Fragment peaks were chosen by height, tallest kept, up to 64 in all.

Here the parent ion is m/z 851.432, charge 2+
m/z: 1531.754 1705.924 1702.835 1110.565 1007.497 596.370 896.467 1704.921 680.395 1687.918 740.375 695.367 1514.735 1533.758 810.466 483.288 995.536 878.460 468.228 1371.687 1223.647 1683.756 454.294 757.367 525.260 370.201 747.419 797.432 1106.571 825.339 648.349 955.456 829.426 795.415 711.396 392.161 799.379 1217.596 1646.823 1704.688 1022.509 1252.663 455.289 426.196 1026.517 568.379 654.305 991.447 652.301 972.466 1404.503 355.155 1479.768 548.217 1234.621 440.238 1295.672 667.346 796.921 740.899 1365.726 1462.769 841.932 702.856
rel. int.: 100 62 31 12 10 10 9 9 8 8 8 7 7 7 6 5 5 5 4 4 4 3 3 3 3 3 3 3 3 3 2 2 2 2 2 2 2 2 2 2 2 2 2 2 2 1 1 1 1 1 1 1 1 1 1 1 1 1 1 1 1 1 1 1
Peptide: GLPAEQVEMVDATLTK
Est. probability: 90%
Modified residues: none
Bond coverage: 7 of 15
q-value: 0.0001
Source protein: Cap binding protein (PDIGIT_LOCUS6274, A0A9W4UE49)
Taxon: Periconia digitata
Measured neutral mass: 1700.849 Da
Order not fixed by the main ion series: G1-L2, P3-E5, D11-K16
Fragment matches: 426.196 -> internal-PAEQ, 525.260 -> internal-PAEQV, 648.349 -> y6, 654.305 -> internal-PAEQVE, 695.367 -> b7, 747.419 -> y7, 757.367 -> y14-H2O²⁺, 878.460 -> y8, 955.456 -> b9, 1007.497 -> y9, 1106.571 -> y10, 1217.596 -> y11-NH3, 1234.621 -> y11, 1514.735 -> y14-NH3, 1531.754 -> y14

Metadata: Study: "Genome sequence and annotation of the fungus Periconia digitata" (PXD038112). In terms of species, the sample is from Periconia digitata. Proteomic data were generated to support genome annotation of the fungus Periconia digitata, grown in several liquid media. Mycelium proteins were extracted sequentially with different buffers and analysed by LC-MS/MS. Sample conditions: strain: Y3 (CNCM I-4278); material: mycelium. Digestion was done with trypsin. Instrument = timsTOF Pro.